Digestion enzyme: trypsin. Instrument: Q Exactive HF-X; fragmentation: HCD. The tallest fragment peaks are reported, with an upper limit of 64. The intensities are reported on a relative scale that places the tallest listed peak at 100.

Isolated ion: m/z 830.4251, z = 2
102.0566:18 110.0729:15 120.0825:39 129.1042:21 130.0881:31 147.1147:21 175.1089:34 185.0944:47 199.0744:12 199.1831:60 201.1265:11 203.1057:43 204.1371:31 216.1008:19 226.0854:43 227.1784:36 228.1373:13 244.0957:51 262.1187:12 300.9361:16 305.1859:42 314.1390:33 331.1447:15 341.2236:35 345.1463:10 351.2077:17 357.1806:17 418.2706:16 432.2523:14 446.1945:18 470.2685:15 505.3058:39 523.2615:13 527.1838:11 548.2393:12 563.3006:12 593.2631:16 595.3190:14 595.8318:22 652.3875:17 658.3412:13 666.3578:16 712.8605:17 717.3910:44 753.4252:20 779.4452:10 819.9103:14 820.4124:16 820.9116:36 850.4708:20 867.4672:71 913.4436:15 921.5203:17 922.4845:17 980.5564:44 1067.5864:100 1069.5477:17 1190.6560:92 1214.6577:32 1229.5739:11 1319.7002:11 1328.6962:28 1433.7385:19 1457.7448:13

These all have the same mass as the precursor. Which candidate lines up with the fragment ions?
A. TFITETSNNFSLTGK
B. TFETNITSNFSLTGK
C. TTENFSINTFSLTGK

C
The matched b and y ions number 5 for A, 7 for B and 15 for C.

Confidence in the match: 99%
Ion assignments: 102.0566 imm. E, 120.0825 imm. F, 129.1042 y1-H2O, 130.0881 y1-NH3, 147.1147 y1, 175.1089 a2, 185.0944 b2-H2O, 201.1265 internal SI, 203.1057 b2, 204.1371 y2, 216.1008 internal NT, 226.0854 internal EN-H2O, 228.1373 internal IN, 244.0957 internal EN, 305.1859 y3, 314.1390 b3-H2O, 345.1463 internal TEN, 418.2706 y4, 446.1945 b4, 505.3058 y5, 593.2631 b5, 753.4252 y7, 867.4672 y8, 980.5564 y9, 1067.5864 y10, 1214.6577 y11, 1328.6962 y12, 1457.7448 y13